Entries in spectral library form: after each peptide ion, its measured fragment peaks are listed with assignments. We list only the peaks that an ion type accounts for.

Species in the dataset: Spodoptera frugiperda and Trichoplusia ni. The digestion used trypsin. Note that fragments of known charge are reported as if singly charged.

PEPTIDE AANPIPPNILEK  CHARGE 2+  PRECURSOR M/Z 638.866
129.102=8 (y1-H2O)
143.081=2 (b2)
147.112=6 (y1)
183.149=12 (internal-PI-CO)
186.088=2 (internal-AN)
211.144=7 (internal-PI)
212.105=2 (internal-NP)
257.125=10 (b3)
325.186=4 (internal-NPI)
354.178=8 (b4)
405.740=9 (y7^2+)
422.243=3 (internal-NPIP)
535.325=3 (internal-PPNIL)
664.369=3 (internal-PPNILE)
713.419=3 (y6)
810.473=100 (y7)
1020.610=13 (y9)
Assignment confidence: confident